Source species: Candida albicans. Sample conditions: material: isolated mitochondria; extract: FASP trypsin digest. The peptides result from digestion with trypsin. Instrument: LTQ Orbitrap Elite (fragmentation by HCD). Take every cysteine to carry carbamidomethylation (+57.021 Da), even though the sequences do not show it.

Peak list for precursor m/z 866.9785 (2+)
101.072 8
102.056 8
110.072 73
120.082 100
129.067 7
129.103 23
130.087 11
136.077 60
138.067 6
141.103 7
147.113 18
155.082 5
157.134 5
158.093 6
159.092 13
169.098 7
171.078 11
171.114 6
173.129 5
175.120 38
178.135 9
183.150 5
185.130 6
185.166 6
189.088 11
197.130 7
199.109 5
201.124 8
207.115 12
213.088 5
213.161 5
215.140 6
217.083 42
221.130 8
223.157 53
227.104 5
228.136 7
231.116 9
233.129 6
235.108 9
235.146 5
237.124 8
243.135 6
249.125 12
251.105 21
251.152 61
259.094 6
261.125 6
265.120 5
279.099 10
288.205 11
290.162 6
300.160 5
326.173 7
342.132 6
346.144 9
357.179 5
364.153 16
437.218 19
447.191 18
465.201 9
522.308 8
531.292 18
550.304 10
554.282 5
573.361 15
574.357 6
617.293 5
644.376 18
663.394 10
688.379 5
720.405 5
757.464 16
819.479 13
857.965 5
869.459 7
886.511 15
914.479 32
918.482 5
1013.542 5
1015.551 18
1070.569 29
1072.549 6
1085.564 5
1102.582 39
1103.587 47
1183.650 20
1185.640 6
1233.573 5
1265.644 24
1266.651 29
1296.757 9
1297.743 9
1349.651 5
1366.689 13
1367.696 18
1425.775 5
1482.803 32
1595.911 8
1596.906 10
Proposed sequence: HLGELLGVPEDLVWR
P(correct): 0.99
Modifications: none | Chemical formula: C80H125N21O22 | Calculated mass: 1731.9308 Da | Mass error: +6.7 ppm | Backbone bonds with an ion: 11 of 14 | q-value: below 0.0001 | Neutral mass: 1731.942 Da | Residues whose order the peaks leave open: P9-E10, L12-W14
Fragment matches:
- 102.056: imm. E
- 110.072: imm. H
- 158.093: y(1)-NH3+
- 159.092: imm. W
- 175.120: y(1)+
- 223.157: a(2)+
- 251.152: b(2)+
- 290.162: b(3)-H2O+
- 300.160: int. LGE
- 326.173: int. VPE
- 342.132: int. PED
- 437.218: b(4)+
- 522.308: a(5)+
- 550.304: b(5)+
- 554.282: int. PEDLV
- 573.361: y(4)+
- 663.394: b(6)+
- 688.379: y(5)+
- 720.405: b(7)+
- 819.479: b(8)+
- 857.965: parent-H2O++
- 914.479: y(7)+
- 1013.542: y(8)+
- 1070.569: y(9)+
- 1183.650: y(10)+
- 1296.757: y(11)+
- 1425.775: y(12)+
- 1482.803: y(13)+
- 1595.911: y(14)+
- 1596.906: y(14)+ isotope
Probable second peptide in the scan: TDFTYSEEILNELR/2 at m/z 865.42, with b(2)+ 217.083, y(2)+ 288.205, b(3)+ 364.153, b(4)+ 465.201, y(4)+ 531.292, y(5)+ 644.376, y(6)+ 757.464, y(7)+ 886.511, y(8)+ 1015.551, y(9)+ 1102.582, y(10)+ 1265.644, y(11)+ 1366.689